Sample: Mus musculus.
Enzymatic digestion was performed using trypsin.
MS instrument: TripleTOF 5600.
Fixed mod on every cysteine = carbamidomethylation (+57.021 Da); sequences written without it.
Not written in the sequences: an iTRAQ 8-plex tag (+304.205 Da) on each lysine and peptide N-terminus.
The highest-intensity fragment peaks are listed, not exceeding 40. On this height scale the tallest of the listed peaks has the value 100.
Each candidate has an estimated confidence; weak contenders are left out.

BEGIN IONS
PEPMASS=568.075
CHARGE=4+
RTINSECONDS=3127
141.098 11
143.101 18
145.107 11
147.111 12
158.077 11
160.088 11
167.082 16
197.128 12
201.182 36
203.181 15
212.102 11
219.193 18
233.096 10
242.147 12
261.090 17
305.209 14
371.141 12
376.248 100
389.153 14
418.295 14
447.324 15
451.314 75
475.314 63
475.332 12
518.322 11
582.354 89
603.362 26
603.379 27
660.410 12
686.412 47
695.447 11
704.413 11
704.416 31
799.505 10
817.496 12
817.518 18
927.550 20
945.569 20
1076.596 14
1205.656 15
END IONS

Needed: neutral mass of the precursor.
2268.271 Da. Working: subtract the proton mass 1.00728 from the m/z, then multiply by 4.

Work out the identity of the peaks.
| m/z | ion |
|---|---|
| 451.314 | y1+ |
| 582.354 | y2+ |
| 695.447 | y3+ |
| 376.248 | b1+ |
| 475.314 | b2+ |
| 603.379 | b3+ |
| 704.416 | b4+ |
| 817.518 | b5+ |
| 945.569 | b6+ |
| 1076.596 | b7+ |
| 1205.656 | b8+ |
| 686.412 | b4-H2O+ |
| 799.505 | b5-H2O+ |
| 927.550 | b6-H2O+ |
| 447.324 | a2+ |
| 233.096 | internal ME-CO |
| 242.147 | internal LQ |
| 261.090 | internal ME |
| 305.209 | cleaved tag |

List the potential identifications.
#1 AVQTLQMELQQIMK (high, 99%)

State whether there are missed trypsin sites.
No.

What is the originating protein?
Glutamine--fructose-6-phosphate aminotransferase [isomerizing] 1 (Gfpt1, P47856), residues 321 to 334.